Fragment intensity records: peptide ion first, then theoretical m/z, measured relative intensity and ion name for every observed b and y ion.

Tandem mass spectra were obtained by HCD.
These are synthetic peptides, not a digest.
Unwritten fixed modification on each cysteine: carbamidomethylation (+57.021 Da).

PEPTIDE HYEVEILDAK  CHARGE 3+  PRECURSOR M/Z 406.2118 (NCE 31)
1. MZ=147.113|INT=100 y_1
2. MZ=218.150|INT=98 y_2
3. MZ=301.130|INT=75 b_2
4. MZ=333.177|INT=39 y_3
5. MZ=430.172|INT=64 b_3
6. MZ=446.261|INT=47 y_4
7. MZ=529.241|INT=52 b_4
8. MZ=559.345|INT=22 y_5
9. MZ=658.283|INT=35 b_5

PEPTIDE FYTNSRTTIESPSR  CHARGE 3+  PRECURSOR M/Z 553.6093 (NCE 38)
1. MZ=175.119|INT=61 y_1
2. MZ=262.151|INT=4 y_2
3. MZ=311.139|INT=6 b_2
4. MZ=359.204|INT=12 y_3
5. MZ=446.236|INT=36 y_4
6. MZ=567.299|INT=9 y_10^2+
7. MZ=575.278|INT=15 y_5
8. MZ=624.321|INT=22 y_11^2+
9. MZ=674.844|INT=100 y_12^2+
10. MZ=688.362|INT=8 y_6
11. MZ=756.376|INT=33 y_13^2+
12. MZ=789.410|INT=15 y_7
13. MZ=890.458|INT=13 y_8

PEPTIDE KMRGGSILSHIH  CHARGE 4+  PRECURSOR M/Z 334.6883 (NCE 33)
1. MZ=136.078|INT=1 y_3^3+
2. MZ=156.077|INT=100 y_1
3. MZ=203.614|INT=24 y_3^2+
4. MZ=247.130|INT=13 y_4^2+
5. MZ=260.143|INT=1 b_2
6. MZ=265.647|INT=2 b_5^2+
7. MZ=269.161|INT=54 y_2
8. MZ=303.672|INT=5 y_5^2+
9. MZ=309.163|INT=31 b_6^2+
10. MZ=360.214|INT=1 y_6^2+
11. MZ=365.705|INT=7 b_7^2+
12. MZ=403.217|INT=2 y_11^3+
13. MZ=406.220|INT=11 y_3
14. MZ=493.252|INT=22 y_4
15. MZ=530.287|INT=1 b_5
16. MZ=604.322|INT=1 y_11^2+
17. MZ=606.336|INT=5 y_5
18. MZ=617.319|INT=4 b_6
19. MZ=730.403|INT=2 b_7
20. MZ=843.487|INT=1 b_8

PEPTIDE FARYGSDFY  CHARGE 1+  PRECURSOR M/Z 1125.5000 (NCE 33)
1. MZ=219.113|INT=5 b_2
2. MZ=329.150|INT=2 y_2
3. MZ=375.214|INT=14 b_3
4. MZ=538.277|INT=2 b_4
5. MZ=588.230|INT=1 y_5
6. MZ=595.299|INT=2 b_5
7. MZ=682.331|INT=2 b_6
8. MZ=751.293|INT=3 y_6
9. MZ=797.358|INT=100 b_7
10. MZ=907.394|INT=4 y_7
11. MZ=944.426|INT=6 b_8
12. MZ=978.432|INT=1 y_8

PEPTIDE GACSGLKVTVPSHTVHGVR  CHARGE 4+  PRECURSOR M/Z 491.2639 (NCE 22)
1. MZ=129.066|INT=10 b_2
2. MZ=175.119|INT=3 y_1
3. MZ=289.096|INT=4 b_3
4. MZ=330.514|INT=30 y_9^3+
5. MZ=387.202|INT=3 b_8^2+
6. MZ=403.225|INT=4 y_7^2+
7. MZ=437.726|INT=6 b_9^2+
8. MZ=446.741|INT=4 y_8^2+
9. MZ=487.260|INT=19 b_10^2+
10. MZ=495.267|INT=100 y_9^2+
11. MZ=529.642|INT=14 y_15^3+
12. MZ=544.802|INT=10 y_10^2+
13. MZ=546.234|INT=6 b_6
14. MZ=558.653|INT=44 y_16^3+
15. MZ=595.325|INT=11 y_11^2+
16. MZ=611.997|INT=86 y_17^3+
17. MZ=644.860|INT=6 y_12^2+
18. MZ=698.356|INT=3 b_14^2+
19. MZ=773.397|INT=5 b_8
20. MZ=874.445|INT=7 b_9
21. MZ=973.514|INT=3 b_10